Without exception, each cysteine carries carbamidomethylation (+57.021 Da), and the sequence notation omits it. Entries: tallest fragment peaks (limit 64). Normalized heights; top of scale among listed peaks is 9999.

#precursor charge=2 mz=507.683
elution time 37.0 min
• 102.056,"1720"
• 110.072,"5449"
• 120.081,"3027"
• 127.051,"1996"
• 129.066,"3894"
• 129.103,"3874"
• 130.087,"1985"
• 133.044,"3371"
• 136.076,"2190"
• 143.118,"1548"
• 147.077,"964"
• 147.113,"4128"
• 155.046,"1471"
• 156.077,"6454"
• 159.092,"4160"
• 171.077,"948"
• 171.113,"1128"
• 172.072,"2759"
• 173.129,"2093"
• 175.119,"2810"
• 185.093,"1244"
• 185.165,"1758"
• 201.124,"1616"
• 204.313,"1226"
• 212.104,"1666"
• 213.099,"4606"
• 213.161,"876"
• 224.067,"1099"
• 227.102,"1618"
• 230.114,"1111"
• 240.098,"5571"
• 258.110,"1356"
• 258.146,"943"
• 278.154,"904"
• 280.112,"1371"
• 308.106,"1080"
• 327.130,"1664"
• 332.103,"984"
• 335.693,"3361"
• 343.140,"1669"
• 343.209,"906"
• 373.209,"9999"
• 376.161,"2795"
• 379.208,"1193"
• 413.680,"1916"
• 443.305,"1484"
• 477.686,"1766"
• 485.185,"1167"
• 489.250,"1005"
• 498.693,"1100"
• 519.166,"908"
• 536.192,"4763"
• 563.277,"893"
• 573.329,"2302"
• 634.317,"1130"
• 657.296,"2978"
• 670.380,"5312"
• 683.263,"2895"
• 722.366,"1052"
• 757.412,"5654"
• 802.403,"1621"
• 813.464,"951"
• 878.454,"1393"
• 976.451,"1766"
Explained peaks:
156.077,y1
213.099,y2
376.161,y3
536.192,y4
683.263,y5
172.072,b2
332.103,b3
155.046,b2-NH3
110.072,immonium H
120.081,immonium F
133.044,immonium C(cam)
136.076,immonium Y
Best hit: GNCFCYGH
Probability: 99%
Competing matches: n/a
Calculated mass: 1013.3484 Da
Cleavages seen: 6 of 7
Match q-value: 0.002
Measured neutral mass: 1013.351 Da
Cleavage: one end was not made by the enzyme
Residues whose order the peaks leave open: G1-N2

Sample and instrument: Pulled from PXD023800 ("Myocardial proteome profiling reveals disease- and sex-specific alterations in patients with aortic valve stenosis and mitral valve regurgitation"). The analysed material came from Homo sapiens. Sample details: run type: pooled QC; method: Q Exactive HF-X, label-free data-dependent acquisition, unfractionated. Digested with trypsin. Precursors were fragmented using HCD.